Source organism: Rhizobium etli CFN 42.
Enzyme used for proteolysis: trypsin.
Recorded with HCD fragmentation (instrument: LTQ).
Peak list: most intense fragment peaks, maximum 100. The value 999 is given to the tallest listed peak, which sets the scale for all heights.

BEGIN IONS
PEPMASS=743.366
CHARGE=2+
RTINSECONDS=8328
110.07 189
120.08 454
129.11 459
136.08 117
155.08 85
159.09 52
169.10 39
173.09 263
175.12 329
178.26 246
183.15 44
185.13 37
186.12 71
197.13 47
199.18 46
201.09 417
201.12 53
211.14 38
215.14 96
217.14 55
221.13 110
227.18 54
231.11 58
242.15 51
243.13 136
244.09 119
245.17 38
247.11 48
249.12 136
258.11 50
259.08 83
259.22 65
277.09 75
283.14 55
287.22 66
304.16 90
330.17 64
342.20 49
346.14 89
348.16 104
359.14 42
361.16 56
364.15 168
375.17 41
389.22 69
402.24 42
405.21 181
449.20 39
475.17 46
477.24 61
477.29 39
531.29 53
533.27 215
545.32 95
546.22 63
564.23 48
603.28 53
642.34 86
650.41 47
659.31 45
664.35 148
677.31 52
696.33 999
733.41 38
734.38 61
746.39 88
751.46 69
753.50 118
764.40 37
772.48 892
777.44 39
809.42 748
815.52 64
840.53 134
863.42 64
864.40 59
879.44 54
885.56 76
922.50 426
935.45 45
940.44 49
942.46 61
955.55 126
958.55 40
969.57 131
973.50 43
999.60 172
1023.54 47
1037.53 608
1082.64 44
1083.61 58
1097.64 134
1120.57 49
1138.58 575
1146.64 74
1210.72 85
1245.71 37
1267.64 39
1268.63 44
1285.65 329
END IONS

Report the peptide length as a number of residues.
12 residues long.

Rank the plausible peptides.
- AEFTDLLYQTER (99%)

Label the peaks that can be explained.
120.08,immonium F
136.08,immonium Y
173.09,a2
175.12,y1
199.18,int(LL-CO)
201.09,b2
221.13,int(FT-CO)
227.18,int(LL)
231.11,int(FT-H2O)
249.12,int(FT)
304.16,y2
330.17,int(TDL)
342.20,int(DLL)
346.14,int(FTD-H2O)
348.16,b3
364.15,int(FTD)
405.21,y3
449.20,b4
477.24,int(FTDL)
533.27,y4
546.22,b5-H2O
564.23,b5
659.31,b6-H2O
677.31,b6
696.33,y5
809.42,y6
922.50,y7
935.45,b8-H2O
1037.53,y8
1120.57,y9-H2O
1138.58,y9
1267.64,y10-H2O
1285.65,y10

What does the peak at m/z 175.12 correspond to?
At m/z 175.12 the ion is y1, which denotes the last residue (R), charge 1+.

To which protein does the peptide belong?
Flagellar basal-body rod protein FlgG (flgG, Q2KCF9), residues 38 to 49.

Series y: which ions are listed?
y1, y2, y3, y4, y5, y6, y7, y8, y9 and y10.

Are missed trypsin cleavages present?
No.